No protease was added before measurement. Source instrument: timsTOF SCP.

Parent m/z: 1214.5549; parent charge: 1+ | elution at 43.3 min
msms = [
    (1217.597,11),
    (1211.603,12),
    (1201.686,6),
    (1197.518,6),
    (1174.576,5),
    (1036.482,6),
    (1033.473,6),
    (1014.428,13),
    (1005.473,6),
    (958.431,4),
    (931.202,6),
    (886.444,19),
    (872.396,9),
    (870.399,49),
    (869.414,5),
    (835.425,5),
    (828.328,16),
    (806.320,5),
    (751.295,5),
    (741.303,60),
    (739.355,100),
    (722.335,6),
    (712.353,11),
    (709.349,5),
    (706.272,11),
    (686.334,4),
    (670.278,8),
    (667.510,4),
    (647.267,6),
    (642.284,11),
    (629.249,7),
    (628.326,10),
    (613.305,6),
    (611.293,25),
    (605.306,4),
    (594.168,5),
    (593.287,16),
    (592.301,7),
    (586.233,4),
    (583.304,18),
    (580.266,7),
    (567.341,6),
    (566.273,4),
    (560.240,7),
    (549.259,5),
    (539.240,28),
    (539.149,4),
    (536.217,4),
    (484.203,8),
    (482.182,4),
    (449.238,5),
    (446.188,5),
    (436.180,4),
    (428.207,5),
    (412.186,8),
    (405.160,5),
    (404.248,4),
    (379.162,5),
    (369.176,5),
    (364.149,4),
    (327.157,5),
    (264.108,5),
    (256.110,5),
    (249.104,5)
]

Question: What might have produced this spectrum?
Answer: {"SIWSHQMYY": "confident, 99%"}

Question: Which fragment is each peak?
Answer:
741.303 → y5
828.328 → y6
1014.428 → y7
611.293 → b5
739.355 → b6
870.399 → b7
1033.473 → b8
586.233 → y4-18
593.287 → b5-18
722.335 → b6-17
583.304 → a5
1005.473 → a8
1197.518 → precursor-17
484.203 → internal-SHQM
539.240 → internal-WSHQ

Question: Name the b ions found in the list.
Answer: b5, b6, b7 and b8.

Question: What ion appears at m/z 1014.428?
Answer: The peak at m/z 1014.428 comes from y7, that is, the last 7 residues (WSHQMYY), charge 1+.